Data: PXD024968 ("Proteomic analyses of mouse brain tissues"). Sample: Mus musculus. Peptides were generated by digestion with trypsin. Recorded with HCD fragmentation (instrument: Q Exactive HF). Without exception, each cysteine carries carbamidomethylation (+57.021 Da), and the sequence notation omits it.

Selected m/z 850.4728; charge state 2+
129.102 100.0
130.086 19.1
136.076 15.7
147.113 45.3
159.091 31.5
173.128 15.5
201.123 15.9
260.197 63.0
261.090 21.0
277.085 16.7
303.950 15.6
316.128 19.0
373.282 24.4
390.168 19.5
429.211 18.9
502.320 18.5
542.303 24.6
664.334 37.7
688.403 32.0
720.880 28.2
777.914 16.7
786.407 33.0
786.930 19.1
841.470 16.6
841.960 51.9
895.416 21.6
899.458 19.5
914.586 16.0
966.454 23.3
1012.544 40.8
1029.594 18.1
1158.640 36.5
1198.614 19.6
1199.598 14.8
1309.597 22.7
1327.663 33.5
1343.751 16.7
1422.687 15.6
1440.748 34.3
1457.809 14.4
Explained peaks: 129.10 -> y1-H2O, 130.09 -> y1-NH3, 147.11 -> y1, 159.09 -> imm(W), 260.20 -> y2, 316.13 -> int. WE, 373.28 -> y3, 429.21 -> int. IWE, 502.32 -> y4, 542.30 -> b5, 664.33 -> b11++, 688.40 -> y5, 720.88 -> b12++, 777.91 -> y13-NH3++, 841.47 -> parent-H2O++, 841.96 -> parent-NH3++, 899.46 -> b8, 1012.54 -> b9, 1029.59 -> y8, 1158.64 -> y9, 1198.61 -> b10, 1327.66 -> b11, 1343.75 -> y11, 1440.75 -> b12, 1457.81 -> y12
Possible identities:
#1 KNNGKEDLIWEILK - 0.99
Molecular formula: C77H126N20O23
Error: +0.3 ppm
Bonds covered: 10 of 13
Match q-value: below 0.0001